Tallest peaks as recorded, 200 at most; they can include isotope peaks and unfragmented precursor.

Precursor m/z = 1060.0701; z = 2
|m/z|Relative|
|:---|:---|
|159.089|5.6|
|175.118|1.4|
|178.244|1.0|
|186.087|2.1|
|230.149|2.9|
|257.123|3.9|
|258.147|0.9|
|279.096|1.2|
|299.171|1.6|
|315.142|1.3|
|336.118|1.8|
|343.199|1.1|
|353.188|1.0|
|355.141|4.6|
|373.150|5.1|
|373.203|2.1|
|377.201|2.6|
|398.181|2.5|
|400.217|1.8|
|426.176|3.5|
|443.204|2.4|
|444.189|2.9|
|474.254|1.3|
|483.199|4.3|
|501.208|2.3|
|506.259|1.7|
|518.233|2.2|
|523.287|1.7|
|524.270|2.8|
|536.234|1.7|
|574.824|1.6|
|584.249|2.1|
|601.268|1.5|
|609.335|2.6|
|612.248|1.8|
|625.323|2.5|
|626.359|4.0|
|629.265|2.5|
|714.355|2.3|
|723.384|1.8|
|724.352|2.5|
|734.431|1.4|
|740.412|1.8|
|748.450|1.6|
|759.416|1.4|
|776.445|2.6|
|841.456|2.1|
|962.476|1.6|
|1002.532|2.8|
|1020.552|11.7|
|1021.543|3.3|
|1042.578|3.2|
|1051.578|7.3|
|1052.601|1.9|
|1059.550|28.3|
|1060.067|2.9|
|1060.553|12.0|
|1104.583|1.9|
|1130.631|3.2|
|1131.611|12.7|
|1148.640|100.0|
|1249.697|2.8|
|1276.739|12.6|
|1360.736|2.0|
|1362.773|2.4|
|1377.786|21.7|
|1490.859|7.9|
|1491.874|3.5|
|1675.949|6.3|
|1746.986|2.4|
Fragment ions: 1148.64 -> y10, 1377.79 -> y12, 1131.61 -> y10-NH3, 1276.74 -> y11, 1490.86 -> y13, 1051.58 -> y9, 1675.95 -> y15, 159.09 -> imm(W), 373.15 -> b3, 355.14 -> b3-H2O, 483.20 -> b5-H2O, 626.36 -> y5, 257.12 -> internal-AGQ, 1491.87 -> y13 iso1, 426.18 -> b4-H2O, 1130.63 -> y10-H2O, 230.15 -> internal-TK, 1060.07 -> precursor++, 444.19 -> b4, 609.34 -> y5-NH3, 724.35 -> b7-H2O, 629.27 -> b6, 443.20 -> internal-WAGQ, 1746.99 -> y16, 501.21 -> b5, 186.09 -> internal-GQ, 841.46 -> y7, 373.20 -> y3, 1360.74 -> y12-NH3, 723.38 -> y6-NH3, 740.41 -> y6, 400.22 -> internal-GQLT, 612.25 -> b6-NH3, 523.29 -> internal-PPITN, 574.82 -> y10++, 299.17 -> internal-GQL, 601.27 -> a6, 343.20 -> internal-QLT, 258.15 -> y2-H2O
Leading candidate: EGWAGQLTKPPITNPRPEK (99%)
Modified residues: none
Theoretical neutral mass: 2118.1222 Da
Precursor mass error: +1.6 ppm
Intensity explained: 70%
Cleavages seen: 12 of 18
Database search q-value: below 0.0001
Precursor neutral mass: 2118.126 Da
Order not fixed by the main ion series: E1-W3, P11-I12, P15-R16, P17-K19

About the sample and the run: Sample details: organism: Cuerna striata; material: spermatostyles (pooled from several males); extract: SDS-PAGE gel slice, in-gel tryptic digest; fraction: gel slice 4. The digestion used trypsin. Instrument for these spectra: Orbitrap Fusion Lumos.